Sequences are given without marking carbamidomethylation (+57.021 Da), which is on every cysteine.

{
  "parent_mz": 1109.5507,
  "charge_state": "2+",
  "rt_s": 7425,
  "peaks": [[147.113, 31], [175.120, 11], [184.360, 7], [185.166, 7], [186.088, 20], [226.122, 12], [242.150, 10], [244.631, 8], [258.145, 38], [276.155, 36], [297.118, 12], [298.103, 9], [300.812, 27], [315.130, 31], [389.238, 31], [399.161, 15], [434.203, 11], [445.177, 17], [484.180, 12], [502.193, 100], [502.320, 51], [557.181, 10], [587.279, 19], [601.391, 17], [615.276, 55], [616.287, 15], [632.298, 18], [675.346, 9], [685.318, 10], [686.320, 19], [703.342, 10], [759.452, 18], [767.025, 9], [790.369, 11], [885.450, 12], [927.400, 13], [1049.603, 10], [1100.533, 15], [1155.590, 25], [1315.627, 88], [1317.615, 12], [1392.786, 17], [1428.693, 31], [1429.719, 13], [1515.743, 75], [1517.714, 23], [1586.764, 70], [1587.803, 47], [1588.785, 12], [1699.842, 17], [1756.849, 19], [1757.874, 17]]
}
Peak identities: 147.113 = y(1) +K; 276.155 = y(2) +E; 389.238 = y(3) +I; 502.320 = y(4) +L; 601.391 = y(5) +V; 759.452 = y(7) +SA; 298.103 = b(3) +[Gln->pyro-Glu]-QGE; 445.177 = b(4) +F; 502.193 = b(5) +G; 615.276 = b(6) +L; 686.320 = b(7) +A; 258.145 = y(2)-H2O; 1155.590 = y(13)-NH3; 1315.627 = y(14)-NH3; 1515.743 = y(16)-NH3; 484.180 = b(5)-H2O; 587.279 = a(6); 1100.533 = precursor-H2O++; 186.088 = int. GGA; 242.150 = int. GLA
Sequences that fit: {"[Gln->pyro-Glu]-QGEFGLASICNGGGGASAVLIEK": 0.90}
Modified residues: cyclisation to pyroglutamate on the N-terminus | Theoretical neutral mass: 2217.0736 Da | Error: +6.0 ppm | Intensity explained: 56% | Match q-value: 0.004 | Taxon: Rattus norvegicus | Observed mass: 2217.087 Da

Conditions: Taxonomy: Rattus norvegicus. Recorded for this sample: strain: Sprague-Dawley; material: liver; treatment: none (standard diet alone); dose: 0 mg/kg body weight; medium: standard diet; time: 12 weeks. Enzymatic digestion was performed using trypsin. Precursors were fragmented using HCD; instrument: Q Exactive.